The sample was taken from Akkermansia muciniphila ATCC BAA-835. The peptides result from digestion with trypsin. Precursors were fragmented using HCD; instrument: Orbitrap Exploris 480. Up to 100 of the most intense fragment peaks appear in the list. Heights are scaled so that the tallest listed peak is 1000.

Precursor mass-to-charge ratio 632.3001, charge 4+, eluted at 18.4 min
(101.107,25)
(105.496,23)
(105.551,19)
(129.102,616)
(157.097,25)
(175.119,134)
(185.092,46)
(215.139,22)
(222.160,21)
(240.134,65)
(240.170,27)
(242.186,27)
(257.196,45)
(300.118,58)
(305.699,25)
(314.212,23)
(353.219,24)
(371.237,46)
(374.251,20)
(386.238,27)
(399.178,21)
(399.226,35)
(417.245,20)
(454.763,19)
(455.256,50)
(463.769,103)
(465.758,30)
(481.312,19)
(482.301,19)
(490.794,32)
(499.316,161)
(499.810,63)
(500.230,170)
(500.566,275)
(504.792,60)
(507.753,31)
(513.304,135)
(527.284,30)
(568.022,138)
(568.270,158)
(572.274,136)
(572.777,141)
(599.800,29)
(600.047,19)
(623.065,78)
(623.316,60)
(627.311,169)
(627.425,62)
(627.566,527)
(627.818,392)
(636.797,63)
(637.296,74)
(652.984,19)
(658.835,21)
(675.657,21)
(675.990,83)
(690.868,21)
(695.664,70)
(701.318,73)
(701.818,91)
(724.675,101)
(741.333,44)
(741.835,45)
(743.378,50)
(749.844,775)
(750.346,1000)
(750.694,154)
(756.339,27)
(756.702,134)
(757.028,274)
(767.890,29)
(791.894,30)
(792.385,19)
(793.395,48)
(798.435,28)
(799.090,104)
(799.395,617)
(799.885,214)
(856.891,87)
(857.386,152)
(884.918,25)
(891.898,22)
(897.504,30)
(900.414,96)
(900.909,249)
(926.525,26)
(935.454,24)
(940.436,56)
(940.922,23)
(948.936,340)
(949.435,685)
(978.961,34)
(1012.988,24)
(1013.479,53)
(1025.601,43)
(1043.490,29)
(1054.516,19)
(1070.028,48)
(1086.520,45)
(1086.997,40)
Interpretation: ASVPSGASTGEHEAWELRDGDAKR (confidence 90%)
PTMs: none
Monoisotopic mass: 2525.1895 Da
Error: -7.2 ppm
Explained intensity: 12%
Bonds covered: 12 of 23
Observed mass: 2525.171 Da
Order taken from the database: A1-V3, G6-A7, G10-E11, H12-E13, W15-E16, L17-D21, A22-K23
Peak assignments:
  101.107 immonium K
  175.119 y1
  240.134 b3-H2O
  374.251 y3
  465.758 y8 2+
  568.022 y21 4+
  568.270 y21 4+ isotope
  623.316 y10 2+
  652.984 y17 3+
  658.835 y11 2+
  695.664 y19 3+
  724.675 y20 3+
  757.028 y21 3+
  791.894 y13 2+
  884.918 y15 2+
  935.454 y16 2+
  978.961 y17 2+
  1086.520 y20 2+
Apparently also in the isolation window: KKEIKPSDVPEEERDYYLER (4+, m/z 631.57): b2 257.196, b3 386.238, y3 417.245, y5 743.378, b8 926.525, b9 1025.601